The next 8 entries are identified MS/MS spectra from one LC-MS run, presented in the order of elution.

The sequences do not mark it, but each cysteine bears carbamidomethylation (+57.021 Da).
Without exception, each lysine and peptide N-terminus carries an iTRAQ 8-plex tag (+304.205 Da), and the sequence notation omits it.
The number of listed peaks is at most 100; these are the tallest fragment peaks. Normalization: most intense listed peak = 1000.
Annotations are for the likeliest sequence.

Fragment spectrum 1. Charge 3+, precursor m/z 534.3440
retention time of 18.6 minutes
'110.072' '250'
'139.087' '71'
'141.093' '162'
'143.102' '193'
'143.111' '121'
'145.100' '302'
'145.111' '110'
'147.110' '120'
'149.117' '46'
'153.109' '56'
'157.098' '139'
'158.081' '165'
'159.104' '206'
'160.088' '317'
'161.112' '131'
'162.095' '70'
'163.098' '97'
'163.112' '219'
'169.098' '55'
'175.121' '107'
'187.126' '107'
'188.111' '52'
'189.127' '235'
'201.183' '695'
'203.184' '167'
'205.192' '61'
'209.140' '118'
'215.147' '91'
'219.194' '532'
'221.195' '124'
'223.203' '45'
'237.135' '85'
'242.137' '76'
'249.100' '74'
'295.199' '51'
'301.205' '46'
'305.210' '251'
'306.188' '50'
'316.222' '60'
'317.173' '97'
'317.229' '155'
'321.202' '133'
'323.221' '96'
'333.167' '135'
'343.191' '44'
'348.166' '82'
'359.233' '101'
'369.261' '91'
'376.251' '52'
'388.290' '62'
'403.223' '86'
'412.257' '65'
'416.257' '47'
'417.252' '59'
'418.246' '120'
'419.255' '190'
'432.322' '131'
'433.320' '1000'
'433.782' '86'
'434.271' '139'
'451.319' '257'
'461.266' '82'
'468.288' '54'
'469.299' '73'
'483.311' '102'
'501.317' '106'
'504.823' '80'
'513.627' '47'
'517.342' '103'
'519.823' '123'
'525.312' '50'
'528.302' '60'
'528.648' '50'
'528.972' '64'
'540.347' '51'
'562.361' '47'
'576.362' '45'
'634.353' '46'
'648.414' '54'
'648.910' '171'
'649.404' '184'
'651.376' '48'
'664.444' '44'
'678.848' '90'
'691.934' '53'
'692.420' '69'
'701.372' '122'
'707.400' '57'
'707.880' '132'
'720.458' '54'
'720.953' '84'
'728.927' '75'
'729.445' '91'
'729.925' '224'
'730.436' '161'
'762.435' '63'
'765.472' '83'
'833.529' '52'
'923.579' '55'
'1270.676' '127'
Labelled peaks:
mz,ion
451.319,y1 +K
369.261,b1(2+) +K
433.782,b2(2+) +E
469.299,b3(2+) +A
504.823,b4(2+) +A
576.362,y3-NH3
ID: KEAAAAK
Assignment confidence: 90%

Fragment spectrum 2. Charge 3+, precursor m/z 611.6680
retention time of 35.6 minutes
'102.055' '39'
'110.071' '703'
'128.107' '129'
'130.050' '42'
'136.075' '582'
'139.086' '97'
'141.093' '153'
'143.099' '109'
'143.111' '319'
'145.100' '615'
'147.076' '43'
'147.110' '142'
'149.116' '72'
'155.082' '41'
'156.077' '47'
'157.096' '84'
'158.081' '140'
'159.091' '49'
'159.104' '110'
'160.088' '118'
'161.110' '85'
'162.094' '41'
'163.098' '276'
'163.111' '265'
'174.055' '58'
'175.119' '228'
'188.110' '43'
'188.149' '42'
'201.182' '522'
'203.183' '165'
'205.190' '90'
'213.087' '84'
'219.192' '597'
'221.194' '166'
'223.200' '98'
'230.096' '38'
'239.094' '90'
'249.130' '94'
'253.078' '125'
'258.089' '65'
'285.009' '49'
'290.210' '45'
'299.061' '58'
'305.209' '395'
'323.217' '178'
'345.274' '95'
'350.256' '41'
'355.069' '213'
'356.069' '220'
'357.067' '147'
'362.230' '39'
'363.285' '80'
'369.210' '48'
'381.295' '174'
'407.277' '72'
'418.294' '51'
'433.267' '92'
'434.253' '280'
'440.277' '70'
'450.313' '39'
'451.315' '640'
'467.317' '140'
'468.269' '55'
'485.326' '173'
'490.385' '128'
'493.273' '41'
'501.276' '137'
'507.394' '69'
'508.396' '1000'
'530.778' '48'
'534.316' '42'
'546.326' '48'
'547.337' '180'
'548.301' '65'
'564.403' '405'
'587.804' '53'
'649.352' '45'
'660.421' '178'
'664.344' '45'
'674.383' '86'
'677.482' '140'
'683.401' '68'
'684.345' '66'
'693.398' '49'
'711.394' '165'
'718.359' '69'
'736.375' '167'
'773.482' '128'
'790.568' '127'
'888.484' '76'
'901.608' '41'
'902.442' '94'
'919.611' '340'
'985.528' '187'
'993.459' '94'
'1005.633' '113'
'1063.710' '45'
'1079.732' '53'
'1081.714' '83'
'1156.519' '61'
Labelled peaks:
mz,ion
175.119,y1 +R
674.383,y6
888.484,y8 +DV
985.528,y9 +P
493.273,y9(2+)
736.375,y13(2+)
362.230,b1 +G
711.394,b4 +TTF
530.778,b7(2+) +HPD
546.326,b3-H2O
693.398,b4-H2O
683.401,a4
102.055,E immonium
110.071,H immonium
ID: GTTFHPDVAEVVTR
Assignment confidence: 90%

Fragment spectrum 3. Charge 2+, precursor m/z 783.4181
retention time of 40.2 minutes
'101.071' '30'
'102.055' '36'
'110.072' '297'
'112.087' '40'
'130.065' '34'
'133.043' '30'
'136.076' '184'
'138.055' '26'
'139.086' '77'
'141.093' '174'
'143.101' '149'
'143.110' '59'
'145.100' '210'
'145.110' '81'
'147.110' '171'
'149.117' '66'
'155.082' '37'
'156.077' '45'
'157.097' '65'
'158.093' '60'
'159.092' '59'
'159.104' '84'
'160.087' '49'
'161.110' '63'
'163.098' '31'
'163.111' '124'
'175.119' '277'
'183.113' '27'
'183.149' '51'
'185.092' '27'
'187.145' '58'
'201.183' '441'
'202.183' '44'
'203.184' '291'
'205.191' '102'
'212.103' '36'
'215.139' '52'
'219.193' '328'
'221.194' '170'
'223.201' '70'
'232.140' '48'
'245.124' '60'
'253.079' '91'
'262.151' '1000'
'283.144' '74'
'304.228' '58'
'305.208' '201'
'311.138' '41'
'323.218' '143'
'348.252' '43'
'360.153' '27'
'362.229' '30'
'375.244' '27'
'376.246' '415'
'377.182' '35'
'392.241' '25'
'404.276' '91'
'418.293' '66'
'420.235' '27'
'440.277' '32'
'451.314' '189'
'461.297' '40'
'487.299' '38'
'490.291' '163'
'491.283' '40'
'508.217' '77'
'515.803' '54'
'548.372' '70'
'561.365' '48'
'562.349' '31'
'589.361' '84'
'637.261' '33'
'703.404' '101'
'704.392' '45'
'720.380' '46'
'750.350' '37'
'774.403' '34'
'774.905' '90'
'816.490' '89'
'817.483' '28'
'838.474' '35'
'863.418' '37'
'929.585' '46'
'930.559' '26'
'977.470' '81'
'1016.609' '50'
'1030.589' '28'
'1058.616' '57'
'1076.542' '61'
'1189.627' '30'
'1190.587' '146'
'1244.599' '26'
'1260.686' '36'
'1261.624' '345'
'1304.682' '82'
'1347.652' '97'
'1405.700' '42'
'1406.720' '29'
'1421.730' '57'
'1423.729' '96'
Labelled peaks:
mz,ion
175.119,y1 +R
262.151,y2 +S
377.182,y3 +D
508.217,y4 +M
637.261,y5 +E
750.350,y6 +L
863.418,y7 +L
977.470,y8 +N
1076.542,y9 +V
1190.587,y10 +N
376.246,b1 +A
490.291,b2 +N
589.361,b3 +V
703.404,b4 +N
816.490,b5 +L
929.585,b6 +L
1058.616,b7 +E
1304.682,b9 +MD
158.093,y1-NH3
245.124,y2-NH3
360.153,y3-NH3
348.252,a1
561.365,a3
774.403,p-H2O(2+)
774.905,p-NH3(2+)
102.055,E immonium
112.087,R-NH3 immonium
ID: ANVNLLEMDSR
Assignment confidence: 99%

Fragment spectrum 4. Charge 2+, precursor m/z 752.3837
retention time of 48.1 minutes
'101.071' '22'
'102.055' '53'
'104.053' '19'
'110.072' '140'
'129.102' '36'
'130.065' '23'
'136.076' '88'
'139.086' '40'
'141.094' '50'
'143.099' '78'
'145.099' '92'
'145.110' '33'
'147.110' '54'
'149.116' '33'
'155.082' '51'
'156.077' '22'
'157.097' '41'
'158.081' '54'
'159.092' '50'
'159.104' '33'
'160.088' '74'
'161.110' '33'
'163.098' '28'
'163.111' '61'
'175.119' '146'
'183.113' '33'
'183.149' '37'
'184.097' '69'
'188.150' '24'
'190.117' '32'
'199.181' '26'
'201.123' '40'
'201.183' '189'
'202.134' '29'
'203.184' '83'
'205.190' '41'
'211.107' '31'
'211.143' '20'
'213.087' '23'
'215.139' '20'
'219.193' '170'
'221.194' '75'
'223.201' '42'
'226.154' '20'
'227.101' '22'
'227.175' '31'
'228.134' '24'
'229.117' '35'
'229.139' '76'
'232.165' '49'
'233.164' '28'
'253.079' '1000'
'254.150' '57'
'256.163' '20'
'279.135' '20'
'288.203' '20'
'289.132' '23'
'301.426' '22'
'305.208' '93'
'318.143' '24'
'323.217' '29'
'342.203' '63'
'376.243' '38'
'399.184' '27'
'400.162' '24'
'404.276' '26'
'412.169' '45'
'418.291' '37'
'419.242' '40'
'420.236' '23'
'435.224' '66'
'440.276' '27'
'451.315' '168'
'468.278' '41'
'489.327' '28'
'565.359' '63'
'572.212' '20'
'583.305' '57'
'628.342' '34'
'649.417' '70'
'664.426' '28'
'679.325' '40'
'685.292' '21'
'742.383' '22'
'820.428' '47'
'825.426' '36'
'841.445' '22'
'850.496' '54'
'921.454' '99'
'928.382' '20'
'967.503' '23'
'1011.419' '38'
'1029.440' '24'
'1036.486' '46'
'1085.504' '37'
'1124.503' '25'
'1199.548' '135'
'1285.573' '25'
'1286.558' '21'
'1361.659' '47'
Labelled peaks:
mz,ion
175.119,y1 +R
419.242,y3 +IM
679.325,y5 +ME
921.454,y7 +LE
1036.486,y8 +D
468.278,b1 +Y
583.305,b2 +D
825.426,b4 +LE
1085.504,b6 +ME
289.132,y2-NH3
440.276,a1
102.055,E immonium
104.053,M immonium
136.076,Y immonium
ID: YDLEMEIMR
Assignment confidence: 90%

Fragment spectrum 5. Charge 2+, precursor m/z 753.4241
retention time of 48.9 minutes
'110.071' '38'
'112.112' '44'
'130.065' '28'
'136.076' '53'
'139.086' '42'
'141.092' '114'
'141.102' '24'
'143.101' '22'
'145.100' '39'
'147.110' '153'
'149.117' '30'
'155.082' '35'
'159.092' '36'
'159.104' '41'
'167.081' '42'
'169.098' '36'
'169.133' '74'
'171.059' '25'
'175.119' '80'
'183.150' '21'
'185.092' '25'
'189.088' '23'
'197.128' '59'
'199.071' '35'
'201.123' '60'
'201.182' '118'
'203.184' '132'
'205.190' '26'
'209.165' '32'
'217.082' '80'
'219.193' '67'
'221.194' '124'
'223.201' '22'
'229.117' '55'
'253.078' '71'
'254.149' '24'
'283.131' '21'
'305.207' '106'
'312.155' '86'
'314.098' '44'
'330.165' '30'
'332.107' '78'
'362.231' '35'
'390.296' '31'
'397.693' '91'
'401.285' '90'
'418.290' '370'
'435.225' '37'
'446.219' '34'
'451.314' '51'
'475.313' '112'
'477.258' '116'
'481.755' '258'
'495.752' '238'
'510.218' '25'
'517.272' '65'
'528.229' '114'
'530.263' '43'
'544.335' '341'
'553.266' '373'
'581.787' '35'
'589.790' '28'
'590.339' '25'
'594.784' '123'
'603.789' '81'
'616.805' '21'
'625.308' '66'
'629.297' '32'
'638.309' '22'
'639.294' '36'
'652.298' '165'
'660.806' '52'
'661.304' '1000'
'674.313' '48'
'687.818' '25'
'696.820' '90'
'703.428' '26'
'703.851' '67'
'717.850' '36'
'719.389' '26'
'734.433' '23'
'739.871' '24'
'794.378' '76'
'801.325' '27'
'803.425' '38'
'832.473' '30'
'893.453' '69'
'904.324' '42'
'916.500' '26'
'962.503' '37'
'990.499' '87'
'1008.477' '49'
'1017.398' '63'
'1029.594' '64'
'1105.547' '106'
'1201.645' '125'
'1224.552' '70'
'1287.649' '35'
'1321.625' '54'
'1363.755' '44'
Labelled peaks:
mz,ion
175.119,y1 +R
401.285,y3 +LI
803.425,y7
916.500,y8 +L
1029.594,y9 +L
362.231,b1 +G
477.258,b2 +D
590.339,b3 +L
703.428,b4 +L
1105.547,b8
ID: GDLLSEADLIR
Assignment confidence: 90%

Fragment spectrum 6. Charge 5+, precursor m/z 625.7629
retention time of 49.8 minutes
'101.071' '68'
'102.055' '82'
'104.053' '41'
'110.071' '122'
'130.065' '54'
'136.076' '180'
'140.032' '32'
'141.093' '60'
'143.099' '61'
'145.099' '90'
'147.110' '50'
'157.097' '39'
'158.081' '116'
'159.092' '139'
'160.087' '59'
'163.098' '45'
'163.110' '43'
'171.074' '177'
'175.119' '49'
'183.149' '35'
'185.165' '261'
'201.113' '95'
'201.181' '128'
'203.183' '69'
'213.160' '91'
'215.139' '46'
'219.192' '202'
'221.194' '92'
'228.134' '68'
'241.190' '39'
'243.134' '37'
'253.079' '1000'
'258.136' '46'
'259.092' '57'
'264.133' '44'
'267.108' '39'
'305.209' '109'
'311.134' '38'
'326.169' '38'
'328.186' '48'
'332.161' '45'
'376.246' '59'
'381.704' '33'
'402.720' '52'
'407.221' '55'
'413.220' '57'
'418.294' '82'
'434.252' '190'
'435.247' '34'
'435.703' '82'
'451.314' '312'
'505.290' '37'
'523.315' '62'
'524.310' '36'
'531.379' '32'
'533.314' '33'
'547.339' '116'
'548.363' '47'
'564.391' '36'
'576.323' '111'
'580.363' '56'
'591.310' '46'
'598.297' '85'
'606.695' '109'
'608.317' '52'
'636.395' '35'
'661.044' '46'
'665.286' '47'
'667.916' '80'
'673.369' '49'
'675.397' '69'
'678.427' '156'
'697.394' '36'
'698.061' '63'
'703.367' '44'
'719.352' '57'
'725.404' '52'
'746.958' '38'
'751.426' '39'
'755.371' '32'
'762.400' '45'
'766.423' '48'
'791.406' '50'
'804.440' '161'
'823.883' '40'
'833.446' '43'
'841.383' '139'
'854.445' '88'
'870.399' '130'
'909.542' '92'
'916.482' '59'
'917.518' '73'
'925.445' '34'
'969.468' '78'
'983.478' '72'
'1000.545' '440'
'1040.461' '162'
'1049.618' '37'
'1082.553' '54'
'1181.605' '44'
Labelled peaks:
mz,ion
451.314,y1 +K
564.391,y2 +L
678.427,y6(2+)
746.958,y7(2+) +H
909.542,y10(2+) +PVE
606.695,y10(3+)
661.044,y11(3+) +Y
434.252,b1 +E
547.339,b2 +L
675.397,b3 +Q
804.440,b4 +E
917.518,b5 +L
101.071,Q immonium
102.055,E immonium
110.071,H immonium
136.076,Y immonium
ID: ELQELVQYPVEHPDKFLK
Assignment confidence: 99%

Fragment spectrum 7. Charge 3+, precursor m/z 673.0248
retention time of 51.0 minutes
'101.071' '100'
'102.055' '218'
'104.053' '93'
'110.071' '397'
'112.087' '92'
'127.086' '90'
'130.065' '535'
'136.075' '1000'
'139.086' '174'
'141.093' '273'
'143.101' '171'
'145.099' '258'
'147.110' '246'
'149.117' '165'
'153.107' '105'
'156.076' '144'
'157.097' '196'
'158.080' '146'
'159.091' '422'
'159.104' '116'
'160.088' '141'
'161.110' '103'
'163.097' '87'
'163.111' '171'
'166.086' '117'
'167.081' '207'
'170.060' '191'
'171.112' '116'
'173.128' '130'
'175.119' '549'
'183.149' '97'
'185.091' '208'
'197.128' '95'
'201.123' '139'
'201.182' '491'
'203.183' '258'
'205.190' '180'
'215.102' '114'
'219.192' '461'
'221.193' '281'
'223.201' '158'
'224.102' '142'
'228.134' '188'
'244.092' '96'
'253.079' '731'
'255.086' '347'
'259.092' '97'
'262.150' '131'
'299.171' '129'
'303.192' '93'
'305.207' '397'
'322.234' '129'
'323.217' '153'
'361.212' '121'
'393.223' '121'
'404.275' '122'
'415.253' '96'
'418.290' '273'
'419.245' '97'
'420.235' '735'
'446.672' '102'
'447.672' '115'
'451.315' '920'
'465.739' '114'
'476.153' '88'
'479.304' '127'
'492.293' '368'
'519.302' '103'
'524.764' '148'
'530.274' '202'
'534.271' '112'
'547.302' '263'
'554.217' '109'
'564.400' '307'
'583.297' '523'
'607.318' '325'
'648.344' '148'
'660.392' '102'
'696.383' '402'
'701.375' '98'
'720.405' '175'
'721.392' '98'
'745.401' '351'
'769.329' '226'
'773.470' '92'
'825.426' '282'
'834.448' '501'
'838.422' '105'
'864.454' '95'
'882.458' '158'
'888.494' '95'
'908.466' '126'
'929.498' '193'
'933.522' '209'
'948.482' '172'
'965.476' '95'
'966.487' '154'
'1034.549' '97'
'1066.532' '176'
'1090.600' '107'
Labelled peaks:
mz,ion
175.119,y1 +R
393.223,y3 +AF
492.293,y4 +V
607.318,y5 +D
720.405,y6 +L
834.448,y7 +N
933.522,y8 +V
1034.549,y9 +T
420.235,b1 +D
583.297,b2 +Y
696.383,b3 +L
825.426,b4 +E
882.458,b5 +G
864.454,b5-H2O
965.476,b6-H2O
1066.532,b7-H2O
102.055,E immonium
112.087,R-NH3 immonium
136.075,Y immonium
ID: DYLEGTTVNLDVAFR
Assignment confidence: 99%

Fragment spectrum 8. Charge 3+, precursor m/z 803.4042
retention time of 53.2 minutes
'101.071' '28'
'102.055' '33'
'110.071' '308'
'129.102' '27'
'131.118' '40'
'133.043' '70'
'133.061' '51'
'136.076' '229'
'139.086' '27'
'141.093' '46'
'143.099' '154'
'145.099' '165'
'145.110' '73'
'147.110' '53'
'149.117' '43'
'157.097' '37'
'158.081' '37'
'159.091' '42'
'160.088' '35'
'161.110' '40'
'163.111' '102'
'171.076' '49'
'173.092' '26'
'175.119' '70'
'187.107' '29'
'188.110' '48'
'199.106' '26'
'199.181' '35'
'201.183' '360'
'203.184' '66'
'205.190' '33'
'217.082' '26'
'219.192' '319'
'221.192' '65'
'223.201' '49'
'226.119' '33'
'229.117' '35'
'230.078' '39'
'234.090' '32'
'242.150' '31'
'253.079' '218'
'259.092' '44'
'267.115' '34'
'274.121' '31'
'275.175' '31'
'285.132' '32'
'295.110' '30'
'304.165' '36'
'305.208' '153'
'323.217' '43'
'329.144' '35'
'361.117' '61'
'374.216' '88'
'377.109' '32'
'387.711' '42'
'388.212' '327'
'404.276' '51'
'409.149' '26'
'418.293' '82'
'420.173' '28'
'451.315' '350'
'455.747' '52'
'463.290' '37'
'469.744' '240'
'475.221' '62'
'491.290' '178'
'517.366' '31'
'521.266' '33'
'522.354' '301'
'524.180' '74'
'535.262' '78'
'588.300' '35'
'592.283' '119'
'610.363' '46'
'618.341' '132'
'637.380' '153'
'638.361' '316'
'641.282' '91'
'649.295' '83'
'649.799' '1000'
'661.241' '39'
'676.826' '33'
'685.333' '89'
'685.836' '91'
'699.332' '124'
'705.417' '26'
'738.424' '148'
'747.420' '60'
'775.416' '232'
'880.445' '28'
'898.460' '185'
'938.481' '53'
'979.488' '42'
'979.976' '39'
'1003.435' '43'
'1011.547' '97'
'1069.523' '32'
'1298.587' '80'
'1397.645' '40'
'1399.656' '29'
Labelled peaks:
mz,ion
451.315,y1 +K
522.354,y2 +A
637.380,y3 +D
738.424,y4 +T
898.460,y5 +C
1011.547,y6 +L
491.290,b1 +W
638.361,b2 +F
775.416,b3 +H
388.212,b3(2+)
938.481,b4 +Y
469.744,b4(2+)
1069.523,b5 +M
535.262,b5(2+)
592.283,b6(2+) +N
1298.587,b7 +D
649.799,b7(2+)
1397.645,b8 +V
699.332,b8(2+)
880.445,y5-H2O
641.282,b7-NH3(2+)
610.363,a2
747.420,a3
217.082,int TD
230.078,int ND
267.115,int YM-CO
274.121,int LC
285.132,int FH
295.110,int YM
329.144,int NDV
361.117,int MND
377.109,int CTD
409.149,int YMN
524.180,int YMND
110.071,H immonium
133.043,C(cam) immonium
136.076,Y immonium
159.091,W immonium
ID: WFHYMNDVLCTDAK
Assignment confidence: 99%

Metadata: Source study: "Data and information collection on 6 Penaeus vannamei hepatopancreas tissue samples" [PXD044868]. In terms of species, the sample is from Penaeus vannamei. Sample details: material: hepatopancreas; treatment: white spot syndrome virus infection; time: 12 h post infection. Proteolysis was carried out with trypsin. Data acquired on Q Exactive HF.